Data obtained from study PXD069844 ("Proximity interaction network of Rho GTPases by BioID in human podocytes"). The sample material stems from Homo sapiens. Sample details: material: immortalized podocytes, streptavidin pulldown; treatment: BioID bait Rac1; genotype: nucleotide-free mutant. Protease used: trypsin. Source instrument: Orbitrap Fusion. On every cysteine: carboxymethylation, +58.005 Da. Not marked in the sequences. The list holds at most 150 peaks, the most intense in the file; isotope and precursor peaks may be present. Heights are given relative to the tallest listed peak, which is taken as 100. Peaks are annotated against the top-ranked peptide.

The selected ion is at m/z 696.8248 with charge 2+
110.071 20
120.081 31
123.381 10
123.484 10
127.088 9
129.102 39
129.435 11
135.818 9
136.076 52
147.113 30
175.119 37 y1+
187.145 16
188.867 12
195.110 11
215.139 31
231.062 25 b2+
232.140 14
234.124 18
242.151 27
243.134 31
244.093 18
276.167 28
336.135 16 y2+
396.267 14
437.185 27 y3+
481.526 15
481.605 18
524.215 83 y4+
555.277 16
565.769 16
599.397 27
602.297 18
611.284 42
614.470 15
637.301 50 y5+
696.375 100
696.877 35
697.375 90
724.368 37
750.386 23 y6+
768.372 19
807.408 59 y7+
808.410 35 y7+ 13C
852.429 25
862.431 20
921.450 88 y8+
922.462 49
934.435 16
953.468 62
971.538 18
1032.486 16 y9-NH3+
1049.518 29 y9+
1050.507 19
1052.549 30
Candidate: DDLQNGLLSTCR
Assignment confidence: 0.99
Chemical formula: C55H93N17O23S
Share of listed intensity explained: 30%
Bond coverage: 10 of 11
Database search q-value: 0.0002
Protein match: Pleckstrin homology domain-containing family A member 5 (PLEKHA5, Q9HAU0)
Position in protein: 695-706
Taxon: Homo sapiens
Residues the ladder does not order: none
Apparently also in the isolation window: ELVVTQLGYDTR (2+, m/z 697.37): 243.134 -> b2+, 276.167 -> y2+, 611.284 -> y5+, 724.368 -> y6+, 852.429 -> y7+, 953.468 -> y8+, 1052.549 -> y9+